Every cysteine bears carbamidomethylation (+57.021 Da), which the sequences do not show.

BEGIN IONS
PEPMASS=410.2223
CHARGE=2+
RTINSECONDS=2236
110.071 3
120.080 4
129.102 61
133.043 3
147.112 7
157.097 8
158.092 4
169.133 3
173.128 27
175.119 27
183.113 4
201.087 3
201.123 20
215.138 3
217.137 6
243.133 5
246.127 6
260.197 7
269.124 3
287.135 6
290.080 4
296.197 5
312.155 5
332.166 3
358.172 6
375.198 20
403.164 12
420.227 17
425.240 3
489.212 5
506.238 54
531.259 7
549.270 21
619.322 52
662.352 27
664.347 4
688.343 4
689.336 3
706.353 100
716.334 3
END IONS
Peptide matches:
1. ISIMAER 0.99
Precursor error: -2.4 ppm
Share of listed intensity explained: 60%
Cleavages seen: 5 of 6
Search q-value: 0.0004
Protein match: Leucine-rich PPR motif-containing protein, mitochondrial (LRPPRC, P42704)
Residues: 1237-1243
Assignments:
mz,ion
158.092,y1-NH3
173.128,a2
175.119,y1
183.113,b2-H2O
201.087,internal AE
201.123,b2
287.135,y2-NH3
296.197,b3-H2O
332.166,internal SIM
358.172,y3-NH3
375.198,y3
489.212,y4-NH3
506.238,y4
619.322,y5
688.343,y6-H2O
706.353,y6

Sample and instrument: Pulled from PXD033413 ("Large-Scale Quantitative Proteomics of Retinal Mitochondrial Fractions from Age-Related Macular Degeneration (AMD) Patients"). Derived from Homo sapiens. The sample: material: retinal pigment epithelium, organelle-enriched fraction; clinical group: early AMD (Minnesota Grading System stage 2). Peptides were generated by digestion with trypsin. For these measurements the instrument was Orbitrap Fusion Lumos.